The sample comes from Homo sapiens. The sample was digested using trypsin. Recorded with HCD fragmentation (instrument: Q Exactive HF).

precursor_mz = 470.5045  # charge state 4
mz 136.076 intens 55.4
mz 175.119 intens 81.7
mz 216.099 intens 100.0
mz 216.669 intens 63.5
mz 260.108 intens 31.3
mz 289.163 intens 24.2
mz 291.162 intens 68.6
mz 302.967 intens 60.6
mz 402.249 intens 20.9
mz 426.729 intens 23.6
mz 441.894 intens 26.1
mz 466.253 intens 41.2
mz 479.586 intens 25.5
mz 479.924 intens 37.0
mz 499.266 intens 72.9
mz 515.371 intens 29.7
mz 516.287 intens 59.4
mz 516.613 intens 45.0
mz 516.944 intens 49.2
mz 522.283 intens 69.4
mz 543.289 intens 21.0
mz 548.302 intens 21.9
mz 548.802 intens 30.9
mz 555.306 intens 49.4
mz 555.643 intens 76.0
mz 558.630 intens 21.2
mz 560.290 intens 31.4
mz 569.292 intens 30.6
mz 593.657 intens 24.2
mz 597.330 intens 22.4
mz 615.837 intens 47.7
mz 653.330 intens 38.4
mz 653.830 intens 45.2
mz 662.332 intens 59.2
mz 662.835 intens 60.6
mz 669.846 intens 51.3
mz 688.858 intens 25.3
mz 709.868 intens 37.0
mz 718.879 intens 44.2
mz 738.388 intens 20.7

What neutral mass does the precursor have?
Taking the proton mass 1.00728 off the m/z and then multiplying by 4 gives 1877.989 Da.

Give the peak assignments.
Y immonium (136.076) | y(1)+ (175.119) | b(2)+ (216.099) | y(4)++ (291.162) | y(6)++ (426.729) | y(10)+++ (441.894) | prec-NH3++++ (466.253) | y(11)+++ (479.586) | y(11)+++ iso1 (479.924) | y(12)+++ (522.283) | y(13)+++ (555.306) | y(13)+++ iso1 (555.643) | y(9)-H2O++ (560.290) | y(9)++ (569.292) | y(10)-H2O++ (653.330) | y(10)-NH3++ (653.830) | y(10)++ (662.332) | y(10)++ iso1 (662.835) | y(11)-H2O++ (709.868) | y(11)++ (718.879)

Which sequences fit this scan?
* TNVKLWGIDRDSYRR (near certain, 99%)

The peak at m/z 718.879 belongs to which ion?
For m/z 718.879, the assignment is y(11)++: the last 11 residues (LWGIDRDSYRR), charge 2+.